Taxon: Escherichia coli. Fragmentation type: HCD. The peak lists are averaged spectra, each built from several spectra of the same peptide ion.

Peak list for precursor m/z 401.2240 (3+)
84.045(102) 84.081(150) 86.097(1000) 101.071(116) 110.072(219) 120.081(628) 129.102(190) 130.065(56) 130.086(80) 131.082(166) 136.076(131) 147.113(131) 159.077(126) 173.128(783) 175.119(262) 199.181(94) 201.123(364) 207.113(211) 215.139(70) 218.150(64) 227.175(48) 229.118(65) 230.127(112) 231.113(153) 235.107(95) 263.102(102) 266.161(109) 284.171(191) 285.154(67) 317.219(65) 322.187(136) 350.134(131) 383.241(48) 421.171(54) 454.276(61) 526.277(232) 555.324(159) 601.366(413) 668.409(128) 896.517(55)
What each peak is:
86.097	L/I immonium
120.081	F immonium
201.123	internal DI-CO
110.072	H immonium
207.113	internal SF-CO
284.171	y2
129.102	y1-H2O
131.082	a2
555.324	y5
84.081	K-NH3 immonium
147.113	y1
350.134	internal SFD
668.409	y6
159.077	b2
266.161	y2-H2O
263.102	internal FD
235.107	internal SF
199.181	internal IL-CO
130.086	y1-NH3
215.139	internal LT
229.118	internal DI
454.276	y4
896.517	y8
421.171	b4
383.241	y3
227.175	internal IL
Match: ASFDILTAVHK (confidence 99%)
Modified residues: none | Cleavages seen: 9 of 10 | Source protein: GMP reductase (guaC, P60560) | Organism: Escherichia coli